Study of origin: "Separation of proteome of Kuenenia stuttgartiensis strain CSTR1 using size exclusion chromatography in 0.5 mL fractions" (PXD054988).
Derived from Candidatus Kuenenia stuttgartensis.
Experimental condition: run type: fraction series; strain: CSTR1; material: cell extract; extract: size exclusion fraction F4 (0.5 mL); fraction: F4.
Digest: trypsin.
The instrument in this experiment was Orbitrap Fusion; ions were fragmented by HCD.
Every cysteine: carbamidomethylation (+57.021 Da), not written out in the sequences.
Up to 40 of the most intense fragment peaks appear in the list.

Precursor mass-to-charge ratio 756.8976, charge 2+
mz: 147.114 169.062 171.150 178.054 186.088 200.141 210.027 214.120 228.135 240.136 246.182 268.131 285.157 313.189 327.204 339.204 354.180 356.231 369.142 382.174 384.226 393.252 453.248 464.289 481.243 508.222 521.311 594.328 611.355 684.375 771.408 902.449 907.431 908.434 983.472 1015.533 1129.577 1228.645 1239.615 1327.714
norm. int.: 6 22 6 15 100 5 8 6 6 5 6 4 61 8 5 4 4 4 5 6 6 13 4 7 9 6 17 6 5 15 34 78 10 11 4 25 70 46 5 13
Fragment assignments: 147.114: y1, 169.062: b2-NH3, 186.088: b2, 200.141: internal-QV-CO, 214.120: internal-VN, 228.135: internal-QV, 246.182: y2, 268.131: b3-NH3, 285.157: b3, 313.189: internal-VVN, 327.204: internal-QVV, 356.231: a4, 384.226: b4, 393.252: y3, 464.289: y4, 481.243: b5-NH3, 521.311: y5, 594.328: b6-NH3, 611.355: b6, 684.375: y6, 771.408: y7, 902.449: y8, 1015.533: y9, 1129.577: y10, 1228.645: y11, 1327.714: y12
Potential peptides:
- GQVVNIMSYGAFVK [secure]
PTMs: none; Matched intensity: 86%; Backbone bonds with an ion: 12 of 13; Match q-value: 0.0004; Neutral mass: 1511.781 Da; Order not shown by the fragments: G1-Q2